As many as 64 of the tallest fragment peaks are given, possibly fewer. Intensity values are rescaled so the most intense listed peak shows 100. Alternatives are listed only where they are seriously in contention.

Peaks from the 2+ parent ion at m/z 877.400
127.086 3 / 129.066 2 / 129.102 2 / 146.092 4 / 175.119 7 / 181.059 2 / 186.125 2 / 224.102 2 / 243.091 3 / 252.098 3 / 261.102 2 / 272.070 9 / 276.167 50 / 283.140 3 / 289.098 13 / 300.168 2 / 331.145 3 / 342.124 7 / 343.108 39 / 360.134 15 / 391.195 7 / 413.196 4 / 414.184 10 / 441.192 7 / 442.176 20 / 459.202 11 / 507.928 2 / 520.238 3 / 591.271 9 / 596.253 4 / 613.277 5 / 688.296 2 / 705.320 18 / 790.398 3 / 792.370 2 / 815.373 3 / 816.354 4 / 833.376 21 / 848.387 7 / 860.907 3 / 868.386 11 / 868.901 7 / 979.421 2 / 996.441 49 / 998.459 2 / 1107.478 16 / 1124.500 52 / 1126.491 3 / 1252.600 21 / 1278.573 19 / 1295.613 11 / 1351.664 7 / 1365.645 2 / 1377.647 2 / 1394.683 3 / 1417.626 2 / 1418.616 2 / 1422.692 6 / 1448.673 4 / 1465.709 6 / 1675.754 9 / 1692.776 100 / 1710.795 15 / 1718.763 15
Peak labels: 175.119 (y1+), 261.102 (a2+), 272.070 (b2-NH3+), 276.167 (y2+), 289.098 (b2+), 300.168 (int K[Carbamyl]Q), 331.145 (int C[Carbamidomethyl]AV), 342.124 (b3-H2O+), 343.108 (b3-NH3+), 360.134 (b3+), 391.195 (y3+), 441.192 (b4-H2O+), 442.176 (b4-NH3+), 459.202 (b4+), 520.238 (y4+), 591.271 (y5+), 613.277 (b5-NH3+), 688.296 (y6-NH3+), 705.320 (y6+), 815.373 (y7-H2O+), 816.354 (y7-NH3+), 833.376 (y7+), 979.421 (y8-NH3+), 996.441 (y8+), 1107.478 (y9-NH3+), 1124.500 (y9+), 1278.573 (y10-NH3+), 1295.613 (y10+), 1377.647 (y11-NH3+), 1394.683 (y11+), 1448.673 (y12-NH3+), 1465.709 (y12+)
Proposed sequence: QC[Carbamidomethyl]AVK[Carbamyl]QYQNAEDTR
How sure: good, 90%
Elemental formula: C70H112N24O27S
Monoisotopic mass: 1752.7849 Da
Matched intensity: 62%
Bond coverage: 12 of 13
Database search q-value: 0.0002
Measured neutral mass: 1752.785 Da

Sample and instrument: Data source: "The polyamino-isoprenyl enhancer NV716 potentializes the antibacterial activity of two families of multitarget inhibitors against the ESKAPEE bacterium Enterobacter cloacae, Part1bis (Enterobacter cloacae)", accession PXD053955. The sample was prepared from Enterobacter cloacae. The study tests whether the membrane-permeabilizing enhancer NV716 lets oxadiazolone (OX) and cyclipostin/cyclophostin (CyC) inhibitors act on Enterobacter cloacae. It identifies their protein targets by click-chemistry activity-based protein profiling. Cultures were treated with alkyne probes iBPyneOX or CyC32yne plus NV716, or DMSO plus NV716 as the control. Biotin-clicked proteins were enriched on streptavidin and compared by label-free quantification. Sample details: strain: ATCC 23355; material: cell lysate; extract: streptavidin enrichment of click-labelled proteins. Peptides were produced with trypsin as the protease. The instrument used was Q Exactive Plus. The software merged each recognised isotope cluster into one peak at charge 1.